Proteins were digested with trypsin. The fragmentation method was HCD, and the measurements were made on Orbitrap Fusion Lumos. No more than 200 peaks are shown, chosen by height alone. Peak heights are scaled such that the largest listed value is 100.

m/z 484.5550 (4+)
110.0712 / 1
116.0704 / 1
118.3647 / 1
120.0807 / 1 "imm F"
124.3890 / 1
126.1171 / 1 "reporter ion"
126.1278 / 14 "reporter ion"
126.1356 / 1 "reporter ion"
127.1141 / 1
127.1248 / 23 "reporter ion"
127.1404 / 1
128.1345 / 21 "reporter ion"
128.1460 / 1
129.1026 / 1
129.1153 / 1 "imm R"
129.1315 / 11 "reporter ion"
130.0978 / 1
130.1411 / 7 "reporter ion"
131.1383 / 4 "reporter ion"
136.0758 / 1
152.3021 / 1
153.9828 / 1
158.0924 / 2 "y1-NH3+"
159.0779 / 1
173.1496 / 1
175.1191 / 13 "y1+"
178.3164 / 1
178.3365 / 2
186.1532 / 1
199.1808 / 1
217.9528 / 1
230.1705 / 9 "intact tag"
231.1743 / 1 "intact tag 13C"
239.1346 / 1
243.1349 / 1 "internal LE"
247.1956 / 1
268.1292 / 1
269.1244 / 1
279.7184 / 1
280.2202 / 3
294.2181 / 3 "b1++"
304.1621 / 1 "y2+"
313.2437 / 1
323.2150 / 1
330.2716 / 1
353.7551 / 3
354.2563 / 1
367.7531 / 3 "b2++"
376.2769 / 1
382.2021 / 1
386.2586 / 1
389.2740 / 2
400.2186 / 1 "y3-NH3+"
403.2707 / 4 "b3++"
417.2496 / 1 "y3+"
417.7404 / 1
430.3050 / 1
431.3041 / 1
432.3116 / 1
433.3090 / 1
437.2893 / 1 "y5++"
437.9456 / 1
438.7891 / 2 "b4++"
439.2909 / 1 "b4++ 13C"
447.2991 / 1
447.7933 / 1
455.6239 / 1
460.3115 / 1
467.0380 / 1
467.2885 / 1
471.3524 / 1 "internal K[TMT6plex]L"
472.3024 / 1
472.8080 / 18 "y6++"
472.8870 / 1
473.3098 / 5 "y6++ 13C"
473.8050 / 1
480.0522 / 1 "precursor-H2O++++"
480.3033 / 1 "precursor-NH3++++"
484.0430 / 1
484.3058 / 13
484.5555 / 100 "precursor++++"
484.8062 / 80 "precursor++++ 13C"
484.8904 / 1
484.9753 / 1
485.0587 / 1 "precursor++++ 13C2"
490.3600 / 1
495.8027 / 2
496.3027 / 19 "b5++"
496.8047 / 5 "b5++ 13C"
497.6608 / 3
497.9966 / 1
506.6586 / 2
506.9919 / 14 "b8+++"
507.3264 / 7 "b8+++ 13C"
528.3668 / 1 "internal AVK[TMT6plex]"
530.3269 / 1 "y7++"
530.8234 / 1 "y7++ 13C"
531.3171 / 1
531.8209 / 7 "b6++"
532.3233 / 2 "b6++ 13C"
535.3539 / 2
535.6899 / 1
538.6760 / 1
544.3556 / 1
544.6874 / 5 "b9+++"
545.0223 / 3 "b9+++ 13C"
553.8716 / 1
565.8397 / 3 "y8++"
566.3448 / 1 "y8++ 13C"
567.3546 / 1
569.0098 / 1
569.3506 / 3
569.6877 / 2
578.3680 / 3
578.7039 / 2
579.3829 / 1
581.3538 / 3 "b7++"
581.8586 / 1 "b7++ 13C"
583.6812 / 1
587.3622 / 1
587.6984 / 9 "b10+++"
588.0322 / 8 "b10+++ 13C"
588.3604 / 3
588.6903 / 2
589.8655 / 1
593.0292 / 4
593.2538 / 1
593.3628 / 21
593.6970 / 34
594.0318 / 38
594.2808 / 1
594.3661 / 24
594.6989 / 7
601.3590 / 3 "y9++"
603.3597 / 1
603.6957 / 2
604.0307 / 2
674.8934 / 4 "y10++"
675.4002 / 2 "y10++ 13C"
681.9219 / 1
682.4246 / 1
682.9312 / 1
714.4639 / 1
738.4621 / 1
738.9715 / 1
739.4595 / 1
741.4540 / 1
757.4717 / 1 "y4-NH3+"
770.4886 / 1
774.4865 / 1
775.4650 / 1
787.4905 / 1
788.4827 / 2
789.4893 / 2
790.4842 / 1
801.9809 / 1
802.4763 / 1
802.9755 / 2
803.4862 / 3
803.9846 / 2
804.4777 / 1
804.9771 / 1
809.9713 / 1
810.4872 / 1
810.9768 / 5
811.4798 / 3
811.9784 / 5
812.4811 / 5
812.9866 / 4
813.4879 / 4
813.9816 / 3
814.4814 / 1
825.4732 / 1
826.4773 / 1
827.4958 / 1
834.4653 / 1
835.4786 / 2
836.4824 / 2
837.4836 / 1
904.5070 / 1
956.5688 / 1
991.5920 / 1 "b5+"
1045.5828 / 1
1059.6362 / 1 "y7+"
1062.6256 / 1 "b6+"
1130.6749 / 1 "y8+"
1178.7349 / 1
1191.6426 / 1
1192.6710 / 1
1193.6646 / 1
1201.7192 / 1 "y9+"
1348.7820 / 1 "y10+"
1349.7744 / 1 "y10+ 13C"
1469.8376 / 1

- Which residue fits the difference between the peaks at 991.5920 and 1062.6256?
  The difference is 71.0336, which corresponds to alanine (A), residue mass 71.0371.

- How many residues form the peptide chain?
  Its length is 11 residues.

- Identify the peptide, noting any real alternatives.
  [TMT6plex]-K[TMT6plex]FAADAVK[TMT6plex]LER
How sure: confident

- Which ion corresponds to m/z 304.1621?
  m/z 304.1621 is y2+: the last 2 residues (ER), charge 1+.

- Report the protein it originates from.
  Transaldolase (TALDO1, P37837), residues 314 to 324.

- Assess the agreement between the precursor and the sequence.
  Theoretical m/z 484.5553; mass error -0.7 ppm.